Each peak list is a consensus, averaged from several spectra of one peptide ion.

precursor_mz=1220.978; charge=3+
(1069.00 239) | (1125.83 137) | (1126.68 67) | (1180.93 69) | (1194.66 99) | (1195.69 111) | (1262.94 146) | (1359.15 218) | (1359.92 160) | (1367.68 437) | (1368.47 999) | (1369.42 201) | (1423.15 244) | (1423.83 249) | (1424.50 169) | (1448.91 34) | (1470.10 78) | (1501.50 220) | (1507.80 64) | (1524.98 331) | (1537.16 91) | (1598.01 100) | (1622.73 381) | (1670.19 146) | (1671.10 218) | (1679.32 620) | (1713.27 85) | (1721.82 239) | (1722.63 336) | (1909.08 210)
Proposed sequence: [iTRAQ8plex]-IMIHQPLGGAQGGQTDIDIQANEMLHHK[iTRAQ8plex] - 0.90
Modifications: an iTRAQ 8-plex tag on the N-terminus and an iTRAQ 8-plex tag on K28; Share of listed intensity explained: 30%; Source protein: ATP-dependent Clp protease proteolytic subunit 5, chloroplastic (CLPP5, Q9S834); Stretches of unproven order: M2-Q5, P6-L7, G8-D16, I17-D18, Q20-H26, H27-K28
What each peak is: 1524.98 (y10), 1262.94 (y21 2+), 1367.68 (y23 2+), 1622.73 (y27 2+), 1909.08 (b16), 1125.83 (b19 2+), 1537.16 (b26 2+), 1195.69 (y7-NH3), 1180.93 (b20-H2O 2+), 1194.66 (b8 or y7-H2O)

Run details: Sample from Arabidopsis thaliana. Which fragmentation method? CID. Low-resolution MS/MS; allow 0.5 m/z on fragment masses.